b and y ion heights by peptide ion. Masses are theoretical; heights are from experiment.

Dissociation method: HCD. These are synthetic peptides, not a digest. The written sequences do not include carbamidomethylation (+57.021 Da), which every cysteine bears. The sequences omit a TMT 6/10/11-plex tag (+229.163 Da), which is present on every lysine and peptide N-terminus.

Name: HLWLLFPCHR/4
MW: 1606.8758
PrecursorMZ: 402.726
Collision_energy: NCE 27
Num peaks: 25
156.593 4 y2++
175.119 17 y1
184.118 9 b1++
240.660 2 b2++
277.143 1 y6+++
285.134 58 y4++
312.178 29 y2
333.700 54 b3++
358.668 25 y5++
367.229 68 b1
390.242 98 b4++
415.211 6 y6++
446.784 33 b5++
471.753 10 y7++
472.209 36 y3
480.313 43 b2
520.318 4 b6++
564.792 4 y8++
569.261 100 y4
666.393 20 b3
716.330 20 y5
779.477 22 b4
829.414 11 y6
892.561 8 b5
942.498 2 y7

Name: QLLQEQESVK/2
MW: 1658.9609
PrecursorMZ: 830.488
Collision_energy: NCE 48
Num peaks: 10
358.229 100 b1
376.276 23 y1
471.313 41 b2
475.344 6 y2
562.376 7 y3
584.397 19 b3
691.419 2 y4
712.456 8 b4
841.498 4 b5
969.557 1 b6

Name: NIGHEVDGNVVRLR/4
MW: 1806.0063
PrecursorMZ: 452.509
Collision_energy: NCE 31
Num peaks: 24
175.119 7 y1
288.203 2 y2
326.192 28 b4++
344.213 12 b1
390.714 23 b5++
407.256 39 y7++
431.906 17 y11+++
440.248 4 b6++
450.913 3 y12+++
457.297 9 b2
464.770 24 y8++
497.761 4 b7++
507.277 2 b12+++
514.319 100 b3
526.272 2 b8++
543.373 1 y4
578.825 63 y10++
583.294 6 b9++
632.828 1 b10++
647.355 7 y11++
651.378 5 b4
675.865 3 y12++
780.420 1 b5
813.505 1 y7

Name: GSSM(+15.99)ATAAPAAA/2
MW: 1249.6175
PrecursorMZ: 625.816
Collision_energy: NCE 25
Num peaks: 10
161.092 4 y2
232.129 3 y3
329.182 70 y4
400.219 7 y5
608.291 5 b4
679.328 4 b5
780.376 4 b6
851.413 19 b7
922.450 100 b8
1090.540 4 b10

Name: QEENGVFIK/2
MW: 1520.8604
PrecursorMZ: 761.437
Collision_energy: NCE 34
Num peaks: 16
358.229 53 b1
376.276 100 y1
487.271 39 b2
489.360 36 y2
616.314 34 b3
636.428 57 y3
730.357 24 b4
735.497 9 y4
787.378 31 b5
792.518 21 y5
886.447 42 b6
906.561 17 y6
1033.515 30 b7
1035.604 12 y7
1146.599 19 b8
1164.646 18 y8

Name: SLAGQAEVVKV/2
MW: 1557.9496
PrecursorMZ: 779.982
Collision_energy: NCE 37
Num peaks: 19
317.202 92 b1
430.286 85 b2
475.344 87 y2
501.323 76 b3
558.345 39 b4
574.413 73 y3
673.481 32 y4
686.403 62 b5
721.443 75 b10++
757.441 46 b6
802.524 25 y5
873.561 38 y6
886.483 100 b7
985.552 58 b8
1001.619 9 y7
1058.641 53 y8
1084.620 43 b9
1129.678 45 y9
1242.762 12 y10

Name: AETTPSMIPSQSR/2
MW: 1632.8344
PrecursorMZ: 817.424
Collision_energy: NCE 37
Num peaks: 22
175.119 43 y1
262.151 12 y2
301.207 58 b1
390.210 8 y3
430.250 79 b2
477.242 6 y4
501.755 1 y9++
531.298 60 b3
574.294 76 y5
632.345 81 b4
687.378 16 y6
816.430 51 b6
818.419 11 y7
905.451 11 y8
947.471 70 b7
1002.504 100 y9
1060.555 42 b8
1103.551 20 y10
1204.599 40 y11
1244.639 2 b10
1333.642 24 y12
1459.730 13 b12

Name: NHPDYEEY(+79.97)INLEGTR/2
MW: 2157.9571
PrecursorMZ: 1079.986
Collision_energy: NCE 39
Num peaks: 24
175.119 19 y1
276.167 5 y2
333.188 40 y3
344.213 100 b1
462.231 10 y4
481.272 72 b2
557.754 13 b7++
575.315 9 y5
578.325 2 b3
679.269 16 b8++
689.358 9 y6
693.352 25 b4
735.811 1 b9++
792.832 2 b10++
802.442 4 y7
856.415 4 b5
908.383 1 y14++
985.458 5 b6
1045.471 4 y8
1114.500 4 b7
1174.514 3 y9
1357.530 1 b8
1466.620 7 y11
1678.700 4 y13

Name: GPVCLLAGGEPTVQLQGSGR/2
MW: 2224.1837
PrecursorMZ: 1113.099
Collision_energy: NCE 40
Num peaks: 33
175.119 17 y1
232.140 6 y2
287.192 55 b1
319.172 5 y3
376.194 19 y4
384.244 15 b2
483.313 42 b3
504.252 13 y5
617.337 16 y6
643.344 100 b4
745.395 16 y7
756.428 74 b5
844.464 11 y8
869.512 63 b6
940.549 35 b7
945.511 3 y9
997.570 16 b8
1042.564 94 y10
1054.592 20 b9
1171.607 5 y11
1183.634 48 b10
1228.628 12 y12
1280.687 2 b11
1285.650 45 y13
1356.687 50 y14
1381.735 6 b12
1469.771 35 y15
1480.803 3 b13
1582.855 14 y16
1608.862 3 b14
1742.885 15 y17
1841.954 2 y18
1939.007 6 y19

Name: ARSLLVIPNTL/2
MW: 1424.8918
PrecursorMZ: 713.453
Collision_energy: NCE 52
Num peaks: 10
132.102 26 y1
233.150 25 y2
301.207 35 b1
385.758 50 b5++
435.292 19 b6++
457.308 34 b2
544.340 26 b3
657.424 76 b4
770.509 100 b5
869.577 24 b6

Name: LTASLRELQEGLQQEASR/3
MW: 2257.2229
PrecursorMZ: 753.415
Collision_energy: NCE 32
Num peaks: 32
175.119 73 y1
262.151 13 y2
333.188 100 y3
343.254 62 b1
436.282 46 b6++
444.302 16 b2
462.231 16 y4
500.803 30 b7++
515.339 16 b3
557.345 19 b8++
573.281 9 y10++
590.289 21 y5
602.371 27 b4
621.374 35 b9++
685.896 95 b10++
714.406 46 b11++
715.455 20 b5
718.348 29 y6
770.948 50 b12++
831.432 9 y7
834.978 44 b13++
872.453 9 y15++
888.453 63 y8
899.007 21 b14++
907.971 14 y16++
958.495 65 y17++
963.528 50 b15++
999.047 16 b16++
1017.496 24 y9
1042.563 29 b17++
1145.555 14 y10
1258.639 10 y11